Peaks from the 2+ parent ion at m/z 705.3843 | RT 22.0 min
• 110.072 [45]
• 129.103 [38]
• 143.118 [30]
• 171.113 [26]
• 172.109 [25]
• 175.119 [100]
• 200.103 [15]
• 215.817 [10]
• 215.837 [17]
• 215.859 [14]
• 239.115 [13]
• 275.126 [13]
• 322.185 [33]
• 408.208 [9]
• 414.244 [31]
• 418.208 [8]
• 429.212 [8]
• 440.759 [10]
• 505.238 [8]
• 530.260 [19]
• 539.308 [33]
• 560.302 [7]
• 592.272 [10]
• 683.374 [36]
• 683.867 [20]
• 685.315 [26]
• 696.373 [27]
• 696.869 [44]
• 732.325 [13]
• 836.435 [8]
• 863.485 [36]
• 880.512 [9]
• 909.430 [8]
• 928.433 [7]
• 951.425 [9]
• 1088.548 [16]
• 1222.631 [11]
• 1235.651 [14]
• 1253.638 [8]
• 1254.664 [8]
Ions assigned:
175.12 y1
880.51 y7
440.76 y7(2+)
171.11 b2
429.21 b5
530.26 b6
1235.65 b12
539.31 y4-NH3
863.49 y7-NH3
1222.63 y11-NH3
143.12 a2
696.37 precursor-H2O(2+)
696.87 precursor-NH3(2+)
Matches:
* AVSGNTPVQPQRR - good
Monoisotopic mass: 1408.7535 Da | Precursor error: +0.4 ppm | Share of listed intensity explained: 45% | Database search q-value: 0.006 | Taxon: Mus musculus | Observed mass: 1408.754 Da | Order taken from the database: A1-V2, S3-N5, P7-R12

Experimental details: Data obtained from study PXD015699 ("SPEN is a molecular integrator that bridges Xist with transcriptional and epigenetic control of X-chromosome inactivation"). Taxon: Mus musculus. Conditions of this sample: material: nuclear extract; extract: GFP-trap immunoprecipitate. Digest: trypsin. Fragment spectra were generated by HCD and measured on Q Exactive HF-X.